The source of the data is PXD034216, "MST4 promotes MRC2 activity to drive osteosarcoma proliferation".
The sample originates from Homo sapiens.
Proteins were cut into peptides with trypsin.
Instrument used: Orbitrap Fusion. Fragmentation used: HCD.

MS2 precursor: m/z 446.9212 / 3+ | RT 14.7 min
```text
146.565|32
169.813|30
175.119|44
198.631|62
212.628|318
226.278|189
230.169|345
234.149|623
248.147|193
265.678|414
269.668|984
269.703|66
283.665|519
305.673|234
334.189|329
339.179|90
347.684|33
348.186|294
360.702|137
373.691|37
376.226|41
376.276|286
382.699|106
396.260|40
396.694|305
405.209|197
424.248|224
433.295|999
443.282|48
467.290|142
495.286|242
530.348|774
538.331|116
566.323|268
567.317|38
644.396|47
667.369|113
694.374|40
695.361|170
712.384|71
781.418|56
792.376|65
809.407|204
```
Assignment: [+229.1629]-H[+57.0215]AAENPGK[+229.1629] [probable]
Modified residues: a TMT 6/10/11-plex tag on the N-terminus, carbamidomethylation on H1 and a TMT 6/10/11-plex tag on K8; Molecular formula: C52[13C]8H97N15[15N]2O17; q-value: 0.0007; Neutral mass: 1337.742 Da; Order taken from the database: none
Identified fragments:
b1(2+): 212.628
intact tag: 230.169
b2(2+): 248.147
y3(2+): 265.678
b3(2+): 283.665
b4-18(2+): 339.179
b4(2+): 348.186
y1: 376.276
b5-17(2+): 396.694
b5(2+): 405.209
b1: 424.248
y2: 433.295
a2: 467.290
b2: 495.286
y3: 530.348
a3: 538.331
b3: 566.323
y4: 644.396
a4: 667.369
b4: 695.361
b5-17: 792.376
b5: 809.407